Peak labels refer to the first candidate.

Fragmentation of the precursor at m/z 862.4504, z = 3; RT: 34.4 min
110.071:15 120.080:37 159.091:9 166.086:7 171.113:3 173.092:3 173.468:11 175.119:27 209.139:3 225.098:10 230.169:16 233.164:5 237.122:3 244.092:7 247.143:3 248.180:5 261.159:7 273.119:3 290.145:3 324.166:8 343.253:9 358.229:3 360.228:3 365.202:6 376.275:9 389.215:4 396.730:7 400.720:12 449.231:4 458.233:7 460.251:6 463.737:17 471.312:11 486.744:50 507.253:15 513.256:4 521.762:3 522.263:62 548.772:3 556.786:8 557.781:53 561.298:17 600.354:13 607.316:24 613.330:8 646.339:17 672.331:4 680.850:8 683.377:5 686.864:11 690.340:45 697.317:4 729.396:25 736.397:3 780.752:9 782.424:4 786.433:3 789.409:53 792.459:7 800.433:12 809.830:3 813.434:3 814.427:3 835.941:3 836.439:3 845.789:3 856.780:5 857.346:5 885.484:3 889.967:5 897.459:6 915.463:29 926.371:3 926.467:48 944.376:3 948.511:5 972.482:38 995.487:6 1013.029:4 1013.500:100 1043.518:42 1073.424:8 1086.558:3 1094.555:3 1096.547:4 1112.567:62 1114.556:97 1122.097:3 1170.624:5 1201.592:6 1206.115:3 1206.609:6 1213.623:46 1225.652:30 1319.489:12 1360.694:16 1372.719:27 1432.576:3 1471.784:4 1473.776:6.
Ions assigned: 1013.500 [y9+], 1114.556 [b9+], 1112.567 [y10+], 789.409 [y7+], 926.467 [y8+], 1213.623 [b10+], 690.340 [y6+], 1043.518 [b8+], 972.482 [b7+], 120.080 [imm F], 1225.652 [y11+], 915.463 [b6+], 1372.719 [y12+], 175.119 [y1+], 729.396 [b4+], 463.737 [y8++], 561.298 [y5+], 1360.694 [b11+], 230.169 [tag ion], 507.253 [y9++], 110.071 [imm H], 600.354 [b3+], 800.433 [b5+], 686.864 [y12++], 471.312 [b2+], 225.098 [int(SH)], 343.253 [b1+], 556.786 [y10++], 324.166 [int(VSH)], 613.330 [y11++], 261.159 [int(FL)], 244.092 [int(ADG)], 1473.776 [b12+], 1206.609 [b21++ M+1], 995.487 [y9-H2O+], 460.251 [y4+], 889.967 [b15-H2O++], 948.511 [b16++], 856.780 [parent-NH3+++], 233.164 [int(FL-CO)], 782.424 [b5-H2O+], 672.331 [y6-H2O+], 1013.029 [b17++], 1096.547 [b9-H2O+], 389.215 [y3+], 1471.784 [y13+], 360.228 [int(VFL)], 836.439 [y16++ M+1], 736.397 [y13++], 1094.555 [y10-H2O+], 247.143 [int(VF)], 171.113 [int(AV)], 173.092 [int(TA)], 1086.558 [a9+], 290.145 [y2+], 273.119 [y2-NH3+], 1206.115 [b21++], 835.941 [y16++]
Peptide matches:
1. (tmt)-LQEEADGAAVFLVSHVETAVDR - 99%
Mass error: -1.6 ppm | Intensity explained: 71% | Taxon: Chaetomium thermophilum | Order not fixed by the main ion series: none

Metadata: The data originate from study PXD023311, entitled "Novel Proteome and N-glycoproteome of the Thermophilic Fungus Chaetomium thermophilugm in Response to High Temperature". Sampled organism(s): Thermochaetoides thermophila. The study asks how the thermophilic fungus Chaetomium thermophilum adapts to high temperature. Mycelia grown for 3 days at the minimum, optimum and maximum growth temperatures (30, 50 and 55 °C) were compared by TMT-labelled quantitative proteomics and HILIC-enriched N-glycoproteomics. Sample details: strain: CGMCC 3.17990; material: mycelium; medium: CCM medium; time: 3 days growth; temperature: 30, 50 and 55 °C mixed in one TMT set; fraction: 10. Cleavage enzyme: trypsin. Note that the data were acquired on Q Exactive Plus with HCD fragmentation.